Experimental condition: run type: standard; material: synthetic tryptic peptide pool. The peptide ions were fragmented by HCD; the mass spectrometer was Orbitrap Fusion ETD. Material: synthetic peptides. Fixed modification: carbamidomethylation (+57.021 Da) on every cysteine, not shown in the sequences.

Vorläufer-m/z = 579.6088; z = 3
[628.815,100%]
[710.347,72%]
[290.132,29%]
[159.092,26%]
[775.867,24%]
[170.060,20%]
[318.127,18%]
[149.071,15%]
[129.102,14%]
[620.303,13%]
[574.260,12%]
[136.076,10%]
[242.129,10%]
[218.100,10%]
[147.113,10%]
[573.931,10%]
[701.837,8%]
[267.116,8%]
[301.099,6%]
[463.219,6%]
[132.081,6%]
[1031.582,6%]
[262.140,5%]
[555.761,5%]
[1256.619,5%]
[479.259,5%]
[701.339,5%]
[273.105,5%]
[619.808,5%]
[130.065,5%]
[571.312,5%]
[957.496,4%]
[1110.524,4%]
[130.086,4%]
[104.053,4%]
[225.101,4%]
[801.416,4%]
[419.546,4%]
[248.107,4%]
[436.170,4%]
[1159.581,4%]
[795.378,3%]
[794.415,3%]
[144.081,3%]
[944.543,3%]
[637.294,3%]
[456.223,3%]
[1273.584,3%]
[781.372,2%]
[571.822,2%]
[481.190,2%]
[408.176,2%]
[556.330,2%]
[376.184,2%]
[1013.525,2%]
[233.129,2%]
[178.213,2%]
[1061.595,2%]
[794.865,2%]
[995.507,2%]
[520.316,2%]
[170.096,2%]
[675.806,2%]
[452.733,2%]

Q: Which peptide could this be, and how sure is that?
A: WMYPSDRPLQSNDK
Confidence: firm, 99%

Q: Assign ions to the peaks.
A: {"147.113": "y1", "262.140": "y2", "376.184": "y3", "463.219": "y4", "801.416": "y7", "479.259": "y8 2+", "1159.581": "y10", "1256.619": "y11", "628.815": "y11 2+", "419.546": "y11 3+", "710.347": "y12 2+", "775.867": "y13 2+", "318.127": "b2", "481.190": "b3", "129.102": "y1-H2O", "130.086": "y1-NH3", "619.808": "y11-H2O 2+", "620.303": "y11-NH3 2+", "701.339": "y12-H2O 2+", "701.837": "y12-NH3 2+", "290.132": "a2", "573.931": "precursor-NH3 3+", "456.223": "int PSDR", "104.053": "immonium M", "136.076": "immonium Y", "159.092": "immonium W", "574.260": "precursor-NH3 3+ iso1"}